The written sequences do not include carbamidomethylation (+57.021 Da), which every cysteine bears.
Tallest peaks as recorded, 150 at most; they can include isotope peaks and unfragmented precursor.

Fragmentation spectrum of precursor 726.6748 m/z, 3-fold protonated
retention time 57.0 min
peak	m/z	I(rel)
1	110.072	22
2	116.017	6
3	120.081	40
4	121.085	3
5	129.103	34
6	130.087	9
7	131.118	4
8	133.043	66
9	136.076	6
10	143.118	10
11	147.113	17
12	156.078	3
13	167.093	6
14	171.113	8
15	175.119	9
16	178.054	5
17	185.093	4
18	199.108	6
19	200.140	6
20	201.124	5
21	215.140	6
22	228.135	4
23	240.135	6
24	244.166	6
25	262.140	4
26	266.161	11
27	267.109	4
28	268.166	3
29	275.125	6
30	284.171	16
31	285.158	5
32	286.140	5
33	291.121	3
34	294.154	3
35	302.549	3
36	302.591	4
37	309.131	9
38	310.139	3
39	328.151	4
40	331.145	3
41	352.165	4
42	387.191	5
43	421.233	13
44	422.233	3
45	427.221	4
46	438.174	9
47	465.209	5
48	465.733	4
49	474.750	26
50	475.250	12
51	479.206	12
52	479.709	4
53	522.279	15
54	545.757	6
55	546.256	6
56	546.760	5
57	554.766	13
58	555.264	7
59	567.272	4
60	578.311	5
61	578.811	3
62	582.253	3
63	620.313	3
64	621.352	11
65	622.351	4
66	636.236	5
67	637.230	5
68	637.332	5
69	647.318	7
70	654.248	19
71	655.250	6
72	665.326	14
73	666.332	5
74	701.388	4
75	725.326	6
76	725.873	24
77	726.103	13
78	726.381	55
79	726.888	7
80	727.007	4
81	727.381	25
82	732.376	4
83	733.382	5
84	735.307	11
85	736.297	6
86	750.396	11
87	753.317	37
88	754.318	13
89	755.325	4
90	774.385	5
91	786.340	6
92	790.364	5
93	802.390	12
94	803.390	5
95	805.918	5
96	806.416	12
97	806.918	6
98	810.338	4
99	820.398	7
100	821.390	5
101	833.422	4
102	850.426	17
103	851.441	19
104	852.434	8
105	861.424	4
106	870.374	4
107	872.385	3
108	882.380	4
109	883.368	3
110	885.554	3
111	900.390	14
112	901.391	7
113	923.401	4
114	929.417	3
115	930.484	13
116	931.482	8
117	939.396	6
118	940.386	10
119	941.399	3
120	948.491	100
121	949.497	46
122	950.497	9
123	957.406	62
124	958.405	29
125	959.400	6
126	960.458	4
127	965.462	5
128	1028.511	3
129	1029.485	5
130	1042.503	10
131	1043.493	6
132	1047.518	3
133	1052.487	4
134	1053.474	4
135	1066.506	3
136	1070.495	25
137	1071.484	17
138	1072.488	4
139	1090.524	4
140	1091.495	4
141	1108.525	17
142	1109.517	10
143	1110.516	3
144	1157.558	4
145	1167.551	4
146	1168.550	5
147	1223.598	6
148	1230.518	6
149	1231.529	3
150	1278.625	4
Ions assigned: 147.113 = y1, 284.171 = y2, 421.233 = y3, 522.279 = y4, 621.352 = y5, 750.396 = y6, 851.441 = y7, 948.491 = y8, 474.750 = y8^2+, 1108.525 = y9, 554.766 = y9^2+, 1278.625 = y11, 820.398 = y14^2+, 309.131 = b3, 438.174 = b4, 654.248 = b6, 753.317 = b7, 900.390 = b8, 957.406 = b9, 479.206 = b9^2+, 1070.495 = b10, 1230.518 = b11, 129.103 = y1-H2O, 130.087 = y1-NH3, 266.161 = y2-H2O, 732.376 = y6-H2O, 833.422 = y7-H2O, 930.484 = y8-H2O, 1090.524 = y9-H2O, 1091.495 = y9-NH3, 545.757 = y9-H2O^2+, 546.256 = y9-NH3^2+, 291.121 = b3-H2O, 636.236 = b6-H2O, 637.230 = b6-NH3, 735.307 = b7-H2O, 736.297 = b7-NH3, 882.380 = b8-H2O, 883.368 = b8-NH3, 939.396 = b9-H2O, 940.386 = b9-NH3, 1052.487 = b10-H2O, 1053.474 = b10-NH3, 725.326 = a7, 872.385 = a8, 929.417 = a9, 1042.503 = a10, 143.118 = internal GL-CO, 171.113 = internal GL, 199.108 = internal PT, 201.124 = internal VT, 267.109 = internal HE, 275.125 = internal HH, 310.139 = internal PTE-H2O, 328.151 = internal PTE, 331.145 = internal GLC, 427.221 = internal PTEV, 665.326 = internal PTEVTH, 110.072 = imm(H), 120.081 = imm(F), 133.043 = imm(C(cam)), 121.085 = imm(F) iso1, 422.233 = y3 iso1, 475.250 = y8^2+ iso1, 479.709 = b9^2+ iso1, 546.760 = y9-NH3^2+ iso1, 555.264 = y9^2+ iso1, 622.351 = y5 iso1, 655.250 = b6 iso1, 666.332 = internal PTEVTH iso1, 754.318 = b7 iso1, 755.325 = b7 iso2, 901.391 = b8 iso1, 931.482 = y8-H2O iso1, 949.497 = y8 iso1, 950.497 = y8 iso2, 958.405 = b9 iso1, 959.400 = b9 iso2, 1231.529 = b11 iso1
Assignment: NGHETDVFGLCPTEVTHHK
Est. probability: 99%
Other contenders: n/a
Modifications: only the fixed ones
Molecular formula: C93H140N28O31S
Theoretical neutral mass: 2176.9960 Da
Share of listed intensity explained: 68%
Protein match: Apolipophorin (GEV33_014302, A0A8J6LD42)
Precursor neutral mass: 2177.003 Da
Residues whose order the peaks leave open: N1-H3

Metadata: This one is from Tenebrio molitor. Recorded for this sample: material: ovary; time: 1 days post-eclosion. Proteolysis was carried out with trypsin. Measured on Q Exactive HF (HCD).